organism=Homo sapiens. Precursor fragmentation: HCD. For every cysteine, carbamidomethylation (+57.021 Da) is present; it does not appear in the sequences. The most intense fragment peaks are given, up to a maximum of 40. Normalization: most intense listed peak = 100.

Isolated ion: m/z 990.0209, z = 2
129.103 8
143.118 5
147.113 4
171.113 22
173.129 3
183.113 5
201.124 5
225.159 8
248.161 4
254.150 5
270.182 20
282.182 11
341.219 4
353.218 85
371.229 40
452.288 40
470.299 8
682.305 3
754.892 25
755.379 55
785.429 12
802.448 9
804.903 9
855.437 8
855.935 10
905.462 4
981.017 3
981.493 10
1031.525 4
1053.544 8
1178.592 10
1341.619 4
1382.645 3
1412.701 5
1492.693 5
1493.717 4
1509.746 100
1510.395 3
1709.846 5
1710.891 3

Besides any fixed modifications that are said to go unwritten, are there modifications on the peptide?
The answer is no.

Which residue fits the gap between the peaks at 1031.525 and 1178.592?
The observed gap, 147.067, agrees with the residue mass of phenylalanine (F), 147.068.

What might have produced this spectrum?
* AVVTVPAYFNDAQRQATK | high, 99%

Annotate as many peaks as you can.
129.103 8 y(1)-H2O
143.118 5 a(2)
147.113 4 y(1)
171.113 22 b(2)
173.129 3 int VT-CO
183.113 5 int VT-H2O
201.124 5 int VT
225.159 8 ?
248.161 4 y(2)
254.150 5 ?
270.182 20 b(3)
282.182 11 ?
341.219 4 ?
353.218 85 b(4)-H2O
371.229 40 b(4)
452.288 40 b(5)-H2O
470.299 8 b(5)
682.305 3 ?
754.892 25 ?
755.379 55 y(13)++
785.429 12 y(7)-NH3
802.448 9 y(7)
804.903 9 y(14)++
855.437 8 y(15)++
855.935 10 y(15)++ iso1
905.462 4 ?
981.017 3 precursor-H2O++
981.493 10 ?
1031.525 4 y(9)
1053.544 8 ?
1178.592 10 y(10)
1341.619 4 ?
1382.645 3 ?
1412.701 5 y(12)
1492.693 5 ?
1493.717 4 ?
1509.746 100 y(13)
1510.395 3 ?
1709.846 5 y(15)
1710.891 3 ?

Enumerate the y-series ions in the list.
y1, y2, y7, y9, y10, y12, y13, y14 and y15.

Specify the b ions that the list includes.
b2, b3, b4 and b5.

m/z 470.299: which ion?
You are looking at b(5) at m/z 470.299, which corresponds to the first 5 residues (AVVTV), charge 1+.